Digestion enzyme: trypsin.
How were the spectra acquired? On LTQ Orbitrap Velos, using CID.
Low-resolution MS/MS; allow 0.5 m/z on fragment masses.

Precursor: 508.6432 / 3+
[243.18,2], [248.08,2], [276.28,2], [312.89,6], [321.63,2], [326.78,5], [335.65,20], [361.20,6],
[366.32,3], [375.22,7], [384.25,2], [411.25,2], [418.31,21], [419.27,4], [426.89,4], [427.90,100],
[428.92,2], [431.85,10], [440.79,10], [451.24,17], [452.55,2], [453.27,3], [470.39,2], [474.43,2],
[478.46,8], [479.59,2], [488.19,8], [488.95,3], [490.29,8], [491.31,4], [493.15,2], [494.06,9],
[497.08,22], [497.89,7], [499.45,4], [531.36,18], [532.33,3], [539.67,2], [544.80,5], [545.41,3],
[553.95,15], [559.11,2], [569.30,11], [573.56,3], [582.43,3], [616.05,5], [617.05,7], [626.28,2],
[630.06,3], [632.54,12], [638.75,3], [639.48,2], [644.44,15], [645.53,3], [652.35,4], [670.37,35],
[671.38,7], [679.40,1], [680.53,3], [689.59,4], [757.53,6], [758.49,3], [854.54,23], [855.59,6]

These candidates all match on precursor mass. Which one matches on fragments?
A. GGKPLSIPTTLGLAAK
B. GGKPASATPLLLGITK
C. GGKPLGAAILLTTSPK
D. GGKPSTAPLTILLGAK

B (GGKPASATPLLLGITK). Matched b and y ions per candidate: 5 for A, 22 for B, 6 for C and 4 for D.

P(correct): 99%
Ions assigned: y3 = 361.20 | y4 = 418.31 | y5 = 531.36 | y6 = 644.44 | y7 = 757.53 | y8 = 854.54 | y8++ = 427.90 | y9++ = 478.46 | b3 = 243.18 | b5 = 411.25 | b7 = 569.30 | b8 = 670.37 | b8++ = 335.65 | b10++ = 440.79 | b12++ = 553.95 | b13++ = 582.43 | b15++ = 689.59 | y13-H2O++ = 632.54 | b8-H2O = 652.35 | b10-H2O++ = 431.85 | b11-H2O++ = 488.19 | y4 M+1 = 419.27 | y5 M+1 = 532.33 | y6 M+1 = 645.53 | b8 M+1 = 671.38 | y7 M+1 = 758.49 | y8 M+1 = 855.59